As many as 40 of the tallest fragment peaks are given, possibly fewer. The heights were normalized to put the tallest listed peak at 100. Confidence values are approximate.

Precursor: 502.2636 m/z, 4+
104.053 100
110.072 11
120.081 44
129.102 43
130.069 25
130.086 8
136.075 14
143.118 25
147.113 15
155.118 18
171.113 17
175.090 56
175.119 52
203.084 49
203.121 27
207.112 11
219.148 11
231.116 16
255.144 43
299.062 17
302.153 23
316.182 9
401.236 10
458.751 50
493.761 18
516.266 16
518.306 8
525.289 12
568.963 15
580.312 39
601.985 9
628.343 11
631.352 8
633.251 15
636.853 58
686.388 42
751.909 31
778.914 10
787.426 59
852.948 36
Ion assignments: y1+ = 175.119; y6++ = 401.236; y7++ = 458.751; y8++ = 516.266; y9++ = 580.312; y10++ = 636.853; y11++ = 686.388; y12++ = 751.909; y13++ = 787.426; y13+++ = 525.289; y14++ = 852.948; y14+++ = 568.963; y15+++ = 601.985; b2+ = 203.084; b3+ = 302.153; y5-NH3+ = 628.343; y13-NH3++ = 778.914; a2+ = 175.090; internal-AV-CO = 143.118; internal-AV = 171.113; internal-VM-CO = 203.121; internal-VM = 231.116; M immonium = 104.053
Suggested sequence: MAVMAMVIKDDRLNKDR
Conf.: 99%
Modified residues: none
Chemical formula: C83H148N26O25S3
Calculated monoisotopic mass: 2005.0271 Da
Error: -0.9 ppm
Bonds covered: 11 of 16
Species: Homo sapiens
Residues whose order the peaks leave open: M1-A2, R12-D16

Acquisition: Sample source (organism): Homo sapiens. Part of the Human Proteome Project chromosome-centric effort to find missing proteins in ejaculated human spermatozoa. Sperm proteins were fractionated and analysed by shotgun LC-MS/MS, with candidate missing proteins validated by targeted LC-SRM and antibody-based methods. Sample conditions: material: ejaculated spermatozoa. The digest was prepared with trypsin. Ion dissociation was performed by HCD.